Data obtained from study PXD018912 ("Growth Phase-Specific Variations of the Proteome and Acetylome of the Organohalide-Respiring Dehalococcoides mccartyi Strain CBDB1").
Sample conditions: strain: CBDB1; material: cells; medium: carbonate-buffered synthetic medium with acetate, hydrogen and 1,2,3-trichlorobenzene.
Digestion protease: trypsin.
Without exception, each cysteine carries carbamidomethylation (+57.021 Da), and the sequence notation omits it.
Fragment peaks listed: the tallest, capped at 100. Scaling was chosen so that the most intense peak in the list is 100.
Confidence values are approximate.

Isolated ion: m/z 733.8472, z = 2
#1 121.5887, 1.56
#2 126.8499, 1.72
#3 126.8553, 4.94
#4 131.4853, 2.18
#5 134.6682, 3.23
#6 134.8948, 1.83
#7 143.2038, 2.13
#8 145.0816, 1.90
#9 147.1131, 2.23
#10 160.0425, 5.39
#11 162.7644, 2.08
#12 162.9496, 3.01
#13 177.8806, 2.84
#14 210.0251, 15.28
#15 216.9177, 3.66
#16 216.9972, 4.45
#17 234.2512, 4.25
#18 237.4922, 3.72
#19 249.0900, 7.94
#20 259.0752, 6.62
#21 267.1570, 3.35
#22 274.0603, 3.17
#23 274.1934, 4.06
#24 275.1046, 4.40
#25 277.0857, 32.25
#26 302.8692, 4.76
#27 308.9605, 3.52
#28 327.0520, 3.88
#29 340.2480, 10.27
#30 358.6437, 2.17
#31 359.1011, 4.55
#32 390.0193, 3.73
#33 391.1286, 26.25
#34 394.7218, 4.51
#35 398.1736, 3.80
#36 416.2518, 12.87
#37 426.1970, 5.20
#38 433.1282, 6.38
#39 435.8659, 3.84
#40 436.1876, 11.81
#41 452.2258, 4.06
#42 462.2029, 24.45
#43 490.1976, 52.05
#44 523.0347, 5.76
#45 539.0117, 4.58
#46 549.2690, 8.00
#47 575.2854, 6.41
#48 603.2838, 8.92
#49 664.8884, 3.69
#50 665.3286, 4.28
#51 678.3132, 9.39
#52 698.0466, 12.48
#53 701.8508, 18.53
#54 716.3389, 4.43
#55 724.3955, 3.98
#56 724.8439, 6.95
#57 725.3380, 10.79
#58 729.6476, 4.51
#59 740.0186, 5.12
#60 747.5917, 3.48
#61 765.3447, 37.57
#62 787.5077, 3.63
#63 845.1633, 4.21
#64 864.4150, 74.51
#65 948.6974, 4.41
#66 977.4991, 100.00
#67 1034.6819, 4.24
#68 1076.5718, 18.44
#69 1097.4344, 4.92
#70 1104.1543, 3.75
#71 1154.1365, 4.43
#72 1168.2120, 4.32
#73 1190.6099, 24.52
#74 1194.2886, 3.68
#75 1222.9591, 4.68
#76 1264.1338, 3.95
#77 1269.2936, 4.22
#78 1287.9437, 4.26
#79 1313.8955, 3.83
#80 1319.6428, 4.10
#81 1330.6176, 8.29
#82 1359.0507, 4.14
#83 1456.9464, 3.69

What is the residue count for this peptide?
Residue count: 12.

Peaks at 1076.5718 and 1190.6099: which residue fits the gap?
Difference 114.0381, in line with asparagine (N) (residue mass 114.0429).

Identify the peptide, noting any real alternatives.
M[+15.9949]ENVIVSELCEK (0.99)

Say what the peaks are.
147.1131 y1; 249.0900 a2; 259.0752 b2-H2O; 277.0857 b2; 391.1286 b3; 426.1970 b4-CH4SO; 436.1876 y3; 462.2029 a4; 490.1976 b4; 549.2690 y4; 575.2854 a5; 603.2838 b5; 678.3132 y5; 701.8508 precursor-CH4SO²⁺; 724.8439 precursor-H2O²⁺; 725.3380 precursor-NH3²⁺; 765.3447 y6; 864.4150 y7; 977.4991 y8; 1076.5718 y9; 1190.6099 y10; 1319.6428 y11

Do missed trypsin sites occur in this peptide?
There are none.

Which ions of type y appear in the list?
y1, y3, y4, y5, y6, y7, y8, y9, y10 and y11.